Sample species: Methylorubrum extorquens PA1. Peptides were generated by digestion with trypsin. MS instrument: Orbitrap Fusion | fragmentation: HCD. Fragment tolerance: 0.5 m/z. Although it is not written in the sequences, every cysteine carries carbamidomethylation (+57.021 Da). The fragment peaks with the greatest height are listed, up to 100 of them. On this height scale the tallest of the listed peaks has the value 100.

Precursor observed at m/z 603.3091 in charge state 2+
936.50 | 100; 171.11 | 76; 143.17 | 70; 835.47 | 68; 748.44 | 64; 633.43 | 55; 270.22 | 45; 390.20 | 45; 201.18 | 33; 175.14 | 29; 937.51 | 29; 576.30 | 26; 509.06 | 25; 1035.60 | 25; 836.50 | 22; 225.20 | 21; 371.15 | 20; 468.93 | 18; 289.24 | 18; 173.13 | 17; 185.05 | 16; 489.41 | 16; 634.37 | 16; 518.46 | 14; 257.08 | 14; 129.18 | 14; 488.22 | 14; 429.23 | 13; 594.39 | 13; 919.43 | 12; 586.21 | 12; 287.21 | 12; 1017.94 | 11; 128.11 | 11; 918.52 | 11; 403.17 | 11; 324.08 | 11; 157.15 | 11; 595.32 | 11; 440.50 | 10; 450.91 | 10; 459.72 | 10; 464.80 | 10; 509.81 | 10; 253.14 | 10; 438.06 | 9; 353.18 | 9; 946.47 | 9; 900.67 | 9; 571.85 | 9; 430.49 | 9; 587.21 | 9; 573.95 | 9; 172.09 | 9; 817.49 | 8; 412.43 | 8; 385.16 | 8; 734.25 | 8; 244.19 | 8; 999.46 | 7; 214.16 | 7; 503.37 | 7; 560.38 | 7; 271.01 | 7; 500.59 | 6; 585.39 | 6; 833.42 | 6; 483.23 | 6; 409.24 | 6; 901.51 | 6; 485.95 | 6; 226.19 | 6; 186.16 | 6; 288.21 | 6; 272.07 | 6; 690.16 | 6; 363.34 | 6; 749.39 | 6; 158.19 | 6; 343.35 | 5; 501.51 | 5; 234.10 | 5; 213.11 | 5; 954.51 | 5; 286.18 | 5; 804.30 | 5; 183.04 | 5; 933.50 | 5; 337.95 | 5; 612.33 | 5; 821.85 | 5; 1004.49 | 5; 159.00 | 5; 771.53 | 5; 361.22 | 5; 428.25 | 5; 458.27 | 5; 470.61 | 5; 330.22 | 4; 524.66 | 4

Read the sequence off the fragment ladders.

Since the precursor at m/z 603.3091 has charge 2+, its neutral mass is 1204.604 Da.

y ladder, starting at 19.018 for water plus a proton, read from the C-terminus:
y1 175.14: +156.12 = R
y? 289.24: +114.10 = perhaps N, or G + G
y? 390.20: +100.96 = T
y? 489.41: +99.21 = V
y? 576.30: +86.89 = S
y? 633.43: +57.13 = G
y? 748.44: +115.01 = D
y? 835.47: +87.03 = S
y? 936.50: +101.03 = T
y? 1035.60: +99.10 = V
From the last y ion to the whole peptide (MH+): 170.01 = a gap that may be A + V, or G + L/I (this step gives no order)

b series read N-terminus first; origin at a proton (1.007):
b2 171.11: +170.10 = a gap that may be A + V, or G + L/I (this step gives no order)
b3 270.22: +99.11 = V
b4 371.15: +100.93 = T
b5 458.27: +87.12 = S

So far the sequence reads {170.10}VTSDGSVT{114.10}R, with masses in place of the unread parts.

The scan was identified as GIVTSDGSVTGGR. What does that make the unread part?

GI weighs 170.106, for the gap of 170.10.
GG weighs 114.043, for the gap of 114.10.
Total: 1204.605 Da calculated, 1204.604 Da from the precursor.

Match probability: 0.99
Annotation:
* 143.17 = a2
* 157.15 = y1-H2O
* 171.11 = b2
* 175.14 = y1
* 214.16 = y2-H2O
* 270.22 = b3
* 289.24 = y3
* 343.35 = a4
* 353.18 = b4-H2O
* 371.15 = b4
* 390.20 = y4
* 458.27 = b5
* 468.93 = y10++
* 489.41 = y5
* 518.46 = y11++
* 576.30 = y6
* 594.39 = prec-H2O++
* 612.33 = b7-H2O
* 633.43 = y7
* 634.37 = y7 iso1
* 748.44 = y8
* 749.39 = y8 iso1
* 835.47 = y9
* 836.50 = y9 iso1
* 918.52 = y10-H2O
* 919.43 = y10-NH3
* 936.50 = y10
* 937.51 = y10 iso1
* 1035.60 = y11